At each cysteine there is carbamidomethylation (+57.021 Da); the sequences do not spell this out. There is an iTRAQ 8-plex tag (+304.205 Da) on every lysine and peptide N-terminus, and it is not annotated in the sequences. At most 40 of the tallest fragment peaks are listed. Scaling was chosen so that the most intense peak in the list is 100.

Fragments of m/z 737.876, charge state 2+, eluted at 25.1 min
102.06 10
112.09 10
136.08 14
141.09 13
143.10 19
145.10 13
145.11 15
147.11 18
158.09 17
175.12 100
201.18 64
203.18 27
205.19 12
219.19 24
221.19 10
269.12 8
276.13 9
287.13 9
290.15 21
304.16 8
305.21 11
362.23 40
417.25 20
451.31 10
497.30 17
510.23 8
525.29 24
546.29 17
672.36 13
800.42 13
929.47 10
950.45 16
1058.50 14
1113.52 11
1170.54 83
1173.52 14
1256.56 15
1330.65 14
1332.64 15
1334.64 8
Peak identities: y1 +R = 175.12, y2 +E = 304.16, y3 +I = 417.25, y4 +E = 546.29, y7 +FQE = 950.45, y8 +Y = 1113.52, b1 +G = 362.23, b2 +Y = 525.29, b3 +F = 672.36, b4 +Q = 800.42, b5 +E = 929.47, b6 +E = 1058.50, y1-NH3 = 158.09, y2-NH3 = 287.13, a2 = 497.30, int(FQ) = 276.13, E immonium = 102.06, R-NH3 immonium = 112.09, Y immonium = 136.08
Top candidate: GYFQEEIER
Match confidence: 99%
Other possibilities: none found
Molecular formula: C59[13C]7H99N16[15N]O21
Monoisotopic mass: 1473.7407 Da
Share of listed intensity explained: 47%
Backbone bonds with an ion: 8 of 8
Organism: Microcystis aeruginosa
Precursor neutral mass: 1473.737 Da
Residues the ladder does not order: none

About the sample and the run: Organism(s): Microcystis aeruginosa. Cells ground in liquid nitrogen, TCA/acetone precipitation, SDT lysis, FASP trypsin digestion, 8-plex iTRAQ labelling, pooled, SCX fractionation into 15 fractions, C18 nanoLC-MS/MS (60 min) on Q Exactive, positive mode, top-10 HCD. The enzyme used for digestion was trypsin. Acquisition details: instrument Q Exactive HF, fragmentation HCD.